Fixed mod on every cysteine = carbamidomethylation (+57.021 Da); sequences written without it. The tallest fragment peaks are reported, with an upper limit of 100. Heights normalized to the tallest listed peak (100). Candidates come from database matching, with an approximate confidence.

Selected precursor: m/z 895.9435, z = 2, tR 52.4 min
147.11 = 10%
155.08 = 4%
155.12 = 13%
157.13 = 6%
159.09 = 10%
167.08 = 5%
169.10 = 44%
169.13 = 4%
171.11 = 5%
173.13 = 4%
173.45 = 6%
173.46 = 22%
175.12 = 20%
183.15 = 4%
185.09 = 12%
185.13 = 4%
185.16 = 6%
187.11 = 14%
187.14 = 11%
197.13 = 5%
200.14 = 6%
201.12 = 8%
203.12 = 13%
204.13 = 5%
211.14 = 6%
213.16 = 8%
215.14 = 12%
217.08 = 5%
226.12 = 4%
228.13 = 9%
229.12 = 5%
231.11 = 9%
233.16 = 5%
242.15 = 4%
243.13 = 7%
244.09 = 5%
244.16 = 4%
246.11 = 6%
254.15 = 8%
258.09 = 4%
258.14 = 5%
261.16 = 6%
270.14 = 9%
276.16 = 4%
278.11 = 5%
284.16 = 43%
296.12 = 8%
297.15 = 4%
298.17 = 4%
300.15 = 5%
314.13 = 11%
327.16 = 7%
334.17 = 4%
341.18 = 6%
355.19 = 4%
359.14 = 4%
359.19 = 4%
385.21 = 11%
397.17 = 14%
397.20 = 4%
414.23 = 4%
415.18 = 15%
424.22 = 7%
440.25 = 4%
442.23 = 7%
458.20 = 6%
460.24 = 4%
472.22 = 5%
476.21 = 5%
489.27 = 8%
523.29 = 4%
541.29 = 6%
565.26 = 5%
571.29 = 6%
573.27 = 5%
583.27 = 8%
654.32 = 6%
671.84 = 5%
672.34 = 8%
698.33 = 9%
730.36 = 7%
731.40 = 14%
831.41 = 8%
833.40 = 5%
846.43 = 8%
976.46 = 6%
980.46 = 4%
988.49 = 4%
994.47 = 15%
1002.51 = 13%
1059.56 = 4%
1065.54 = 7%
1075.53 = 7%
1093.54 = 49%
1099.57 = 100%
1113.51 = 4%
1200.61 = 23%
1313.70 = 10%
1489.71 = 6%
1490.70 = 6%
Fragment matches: y2 at 187.11; y3 at 284.16; y4 at 385.21; y7 at 698.33; b2 at 261.16; b6 at 730.36; b7 at 831.41; b8 at 994.47; b9 at 1093.54; y2-H2O at 169.10; y6-H2O at 583.27; b8-H2O at 976.46; b9-H2O at 1075.53; b13-H2O at 1489.71; b13-NH3 at 1490.70; a2 at 233.16; a9 at 1065.54; int(TPA) at 270.14; int(PSE-H2O) at 296.12; int(PSE) at 314.13; int(PSET) at 415.18
Candidate sequences:
1. IFFANHTYVPSETPAP (secure)
Modified residues: none
Chemical formula: C85H119N19O24
Bond coverage: 8 of 15
Precursor neutral mass: 1789.872 Da

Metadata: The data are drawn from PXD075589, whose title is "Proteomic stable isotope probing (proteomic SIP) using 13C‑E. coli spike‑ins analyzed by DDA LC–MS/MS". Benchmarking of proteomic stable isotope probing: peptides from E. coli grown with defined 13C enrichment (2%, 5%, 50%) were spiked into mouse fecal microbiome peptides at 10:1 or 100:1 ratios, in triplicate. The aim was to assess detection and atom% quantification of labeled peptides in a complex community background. Conditions of this sample: organism: mouse gut microbiome with Escherichia coli spike-in; material: feces peptides spiked with E. coli peptides; treatment: 13C-labeled E. coli peptide spike-in; dose: 50 atom% 13C. Protein digestion was performed with trypsin. For these measurements the instrument was Orbitrap Fusion and fragmentation was done by HCD.